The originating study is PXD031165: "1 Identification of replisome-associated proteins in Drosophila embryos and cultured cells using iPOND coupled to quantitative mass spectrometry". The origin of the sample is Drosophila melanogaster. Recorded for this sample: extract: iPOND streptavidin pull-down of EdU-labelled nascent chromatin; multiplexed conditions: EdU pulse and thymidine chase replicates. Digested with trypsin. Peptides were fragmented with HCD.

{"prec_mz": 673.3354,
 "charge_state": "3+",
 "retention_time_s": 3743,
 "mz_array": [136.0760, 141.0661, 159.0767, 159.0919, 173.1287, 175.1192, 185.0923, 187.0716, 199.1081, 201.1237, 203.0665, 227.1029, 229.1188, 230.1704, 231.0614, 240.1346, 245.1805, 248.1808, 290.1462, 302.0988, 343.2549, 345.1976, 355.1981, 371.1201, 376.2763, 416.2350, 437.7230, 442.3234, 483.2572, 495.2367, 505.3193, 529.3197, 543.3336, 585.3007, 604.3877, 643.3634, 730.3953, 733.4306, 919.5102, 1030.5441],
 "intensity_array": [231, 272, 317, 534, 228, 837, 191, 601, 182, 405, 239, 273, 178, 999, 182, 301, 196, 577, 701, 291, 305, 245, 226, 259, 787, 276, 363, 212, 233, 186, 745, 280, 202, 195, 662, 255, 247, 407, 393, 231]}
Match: (tmt)-DALNSALDDELARDDR
Probability correct: 99%
Modified residues: a TMT 6/10/11-plex tag on the N-terminus
Chemical formula: C79[13C]4H137N24[15N]O33
Theoretical neutral mass: 2016.9915 Da
Mass error: -3.5 ppm
Matched intensity: 30%
Neutral mass: 2016.984 Da
Stretches of unproven order: A6-D8, E10-D14
Matched peaks: y1 (175.1192) | intact tag (230.1704) | y2 (290.1462) | b1 (345.1976) | b2 (416.2350) | y7++ (437.7230) | y8++ (495.2367) | b3 (529.3197) | b4 (643.3634) | b5 (730.3953)